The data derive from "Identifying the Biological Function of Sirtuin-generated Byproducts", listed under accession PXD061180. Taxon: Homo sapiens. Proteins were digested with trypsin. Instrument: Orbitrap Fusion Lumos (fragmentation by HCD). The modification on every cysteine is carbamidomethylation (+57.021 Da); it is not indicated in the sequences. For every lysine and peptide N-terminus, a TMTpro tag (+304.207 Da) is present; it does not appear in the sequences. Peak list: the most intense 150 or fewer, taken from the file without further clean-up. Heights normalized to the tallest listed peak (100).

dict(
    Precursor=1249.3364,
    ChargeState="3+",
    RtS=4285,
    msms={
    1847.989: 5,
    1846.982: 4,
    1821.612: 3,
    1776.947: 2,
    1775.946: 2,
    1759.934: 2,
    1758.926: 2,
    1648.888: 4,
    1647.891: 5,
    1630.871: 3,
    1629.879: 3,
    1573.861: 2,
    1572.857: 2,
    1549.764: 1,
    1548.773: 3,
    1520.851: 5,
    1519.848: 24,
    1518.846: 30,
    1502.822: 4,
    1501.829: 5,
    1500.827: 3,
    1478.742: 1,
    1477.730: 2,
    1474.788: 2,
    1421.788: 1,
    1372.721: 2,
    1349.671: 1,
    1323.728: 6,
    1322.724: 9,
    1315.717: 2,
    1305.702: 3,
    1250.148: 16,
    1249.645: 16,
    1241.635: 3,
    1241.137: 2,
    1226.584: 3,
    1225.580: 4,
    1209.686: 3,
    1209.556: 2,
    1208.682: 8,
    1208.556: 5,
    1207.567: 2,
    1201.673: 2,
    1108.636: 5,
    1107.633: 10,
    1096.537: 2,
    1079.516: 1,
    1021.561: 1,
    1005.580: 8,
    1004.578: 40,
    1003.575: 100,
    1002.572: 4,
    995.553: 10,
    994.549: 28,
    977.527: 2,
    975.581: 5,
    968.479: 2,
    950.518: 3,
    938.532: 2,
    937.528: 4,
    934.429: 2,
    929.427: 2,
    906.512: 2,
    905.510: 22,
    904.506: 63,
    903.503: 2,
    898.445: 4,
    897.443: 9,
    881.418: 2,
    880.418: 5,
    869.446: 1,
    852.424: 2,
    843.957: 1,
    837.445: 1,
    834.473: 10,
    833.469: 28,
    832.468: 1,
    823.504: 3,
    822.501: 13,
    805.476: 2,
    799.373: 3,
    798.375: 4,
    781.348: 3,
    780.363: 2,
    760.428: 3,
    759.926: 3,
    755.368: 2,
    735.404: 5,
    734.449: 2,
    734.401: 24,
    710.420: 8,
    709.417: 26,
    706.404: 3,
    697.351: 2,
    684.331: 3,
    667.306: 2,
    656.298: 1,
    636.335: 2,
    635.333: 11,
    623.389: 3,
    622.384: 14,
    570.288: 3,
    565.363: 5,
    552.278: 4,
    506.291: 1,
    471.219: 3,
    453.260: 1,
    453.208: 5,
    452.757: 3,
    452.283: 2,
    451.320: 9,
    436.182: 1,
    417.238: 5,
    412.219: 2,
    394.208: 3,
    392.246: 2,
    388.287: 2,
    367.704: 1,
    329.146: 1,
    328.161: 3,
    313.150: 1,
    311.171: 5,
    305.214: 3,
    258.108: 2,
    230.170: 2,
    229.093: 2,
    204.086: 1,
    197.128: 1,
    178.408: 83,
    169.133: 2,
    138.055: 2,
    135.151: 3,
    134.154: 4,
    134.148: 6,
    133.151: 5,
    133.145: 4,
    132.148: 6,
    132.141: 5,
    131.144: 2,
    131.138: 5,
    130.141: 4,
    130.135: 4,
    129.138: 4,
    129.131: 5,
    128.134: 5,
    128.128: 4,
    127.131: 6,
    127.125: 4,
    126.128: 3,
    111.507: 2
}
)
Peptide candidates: {"SNEVVAVPTNGTVNNVAQEPVNTLGDISGNK": "secure"}
Monoisotopic mass: 3744.9779 Da | Precursor mass error: +2.5 ppm | Matched intensity: 74% | Cleavages seen: 25 of 30 | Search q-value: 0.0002 | Taxon: Homo sapiens | Precursor neutral mass: 3744.987 Da
Assignments:
  451.320 y1
  565.363 y2
  622.384 y3
  709.417 y4
  822.501 y5
  937.528 y6
  994.549 y7
  1107.633 y8
  1208.682 y9
  1322.724 y10
  1421.788 y11
  1518.846 y12
  759.926 y12++
  1647.891 y13
  1775.946 y14
  1846.982 y15
  392.246 b1
  506.291 b2
  635.333 b3
  734.401 b4
  833.469 b5
  904.506 b6
  1003.575 b7
  1201.673 b9
  1315.717 b10
  1572.857 b13
  805.476 y5-NH3
  977.527 y7-NH3
  1305.702 y10-NH3
  1500.827 y12-H2O
  1501.829 y12-NH3
  1629.879 y13-H2O
  1758.926 y14-NH3
  706.404 a4
  975.581 a7
  169.133 int VP-CO
  197.128 int VP
  229.093 int NN
  258.108 int QE
  311.171 int PVN
  313.150 int PTN
  328.161 int VNN
  329.146 int AQE
  412.219 int VPTN
  471.219 int PTNGT
  570.288 int PTNGTV
  305.214 whole tag
  126.128 reporter ion
  127.125 reporter ion
  127.131 reporter ion
  128.128 reporter ion
  128.134 reporter ion
  129.131 reporter ion
  129.138 reporter ion
  130.135 reporter ion
  130.141 reporter ion
  131.138 reporter ion
  131.144 reporter ion
  132.141 reporter ion
  132.148 reporter ion
  133.145 reporter ion
  133.151 reporter ion
  134.148 reporter ion
  134.154 reporter ion
  135.151 reporter ion
  623.389 y3 13C
  636.335 b3 13C
  710.420 y4 13C
  735.404 b4 13C
  760.428 y12++ 13C
  823.504 y5 13C
  834.473 b5 13C
  905.510 b6 13C
  906.512 b6 13C2
  938.532 y6 13C
  995.553 y7 13C
  1004.578 b7 13C
  1005.580 b7 13C2
  1108.636 y8 13C
  1209.686 y9 13C
  1323.728 y10 13C
  1502.822 y12-NH3 13C
  1519.848 y12 13C
  1520.851 y12 13C2
  1573.861 b13 13C
  1630.871 y13-H2O 13C
  1648.888 y13 13C
  1759.934 y14-NH3 13C
  1776.947 y14 13C
  1847.989 y15 13C